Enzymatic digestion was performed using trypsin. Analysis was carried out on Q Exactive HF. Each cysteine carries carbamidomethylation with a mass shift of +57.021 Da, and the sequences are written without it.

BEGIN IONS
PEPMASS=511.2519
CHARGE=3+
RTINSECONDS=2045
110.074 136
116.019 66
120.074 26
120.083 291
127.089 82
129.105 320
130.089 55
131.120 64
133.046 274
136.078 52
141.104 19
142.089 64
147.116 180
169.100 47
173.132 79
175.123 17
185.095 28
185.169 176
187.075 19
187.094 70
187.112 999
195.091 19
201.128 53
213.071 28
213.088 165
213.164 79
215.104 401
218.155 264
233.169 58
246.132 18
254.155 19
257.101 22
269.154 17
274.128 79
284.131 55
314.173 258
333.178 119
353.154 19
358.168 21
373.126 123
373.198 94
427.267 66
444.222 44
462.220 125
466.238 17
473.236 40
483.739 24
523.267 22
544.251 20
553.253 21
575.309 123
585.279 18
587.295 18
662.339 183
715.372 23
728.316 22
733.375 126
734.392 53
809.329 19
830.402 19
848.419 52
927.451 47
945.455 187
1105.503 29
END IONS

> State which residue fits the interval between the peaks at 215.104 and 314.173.
The separation is 99.069, consistent with valine (V) at residue mass 99.068.

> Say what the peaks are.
{"187.11": "a2", "215.10": "b2", "218.16": "y2", "314.17": "b3", "945.46": "y9", "662.34": "y6", "147.12": "y1", "733.38": "y7", "462.22": "y4", "575.31": "y5", "333.18": "y3", "130.09": "y1-NH3", "201.13": "y2-NH3", "848.42": "y8", "927.45": "y9-H2O", "473.24": "y9++", "1105.50": "y10", "715.37": "y7-H2O", "553.25": "y10++", "544.25": "y10-H2O++", "830.40": "y8-H2O", "587.30": "b5"}

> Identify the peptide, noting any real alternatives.
DVVICPDASLEDAK
Confidence: very high, 99%
Close rivals: n/a

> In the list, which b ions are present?
b2, b3 and b5.

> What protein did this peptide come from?
Parkinson disease protein 7 homolog (PARK7, Q5E946), residues 49 to 62.

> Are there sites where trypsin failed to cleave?
None.

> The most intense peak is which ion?
You are looking at a2 at m/z 187.112, which corresponds to the first 2 residues (DV), charge 1+, minus CO.